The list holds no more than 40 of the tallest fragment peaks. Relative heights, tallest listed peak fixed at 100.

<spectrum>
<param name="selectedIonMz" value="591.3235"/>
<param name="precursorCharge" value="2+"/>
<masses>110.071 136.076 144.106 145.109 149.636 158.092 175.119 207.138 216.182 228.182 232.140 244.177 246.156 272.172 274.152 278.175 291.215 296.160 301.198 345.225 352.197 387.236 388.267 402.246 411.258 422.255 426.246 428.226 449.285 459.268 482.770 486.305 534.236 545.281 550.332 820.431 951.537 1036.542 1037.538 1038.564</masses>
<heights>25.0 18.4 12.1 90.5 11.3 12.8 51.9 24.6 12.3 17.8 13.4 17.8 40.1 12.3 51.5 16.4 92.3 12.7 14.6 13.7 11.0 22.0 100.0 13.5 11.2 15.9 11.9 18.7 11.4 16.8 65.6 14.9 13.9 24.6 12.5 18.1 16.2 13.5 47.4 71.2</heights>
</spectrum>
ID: (+144.10)-EATFSNPK(+144.10) (90%)
Chemical formula: C47[13C]6H84N12[15N]2O16 | Precursor error: -0.6 ppm | Bond coverage: 3 of 7 | Species: Mus musculus | Precursor neutral mass: 1180.632 Da | Residues the ladder does not order: A2-N6
Peak assignments: 145.11 is tag ion, 246.16 is a1, 274.15 is b1, 291.22 is y1, 388.27 is y2, 428.23 is b3-H2O, 820.43 is y6-NH3

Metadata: Sample from Mus musculus. Enzymatic digestion was performed using trypsin. MS used: Q Exactive.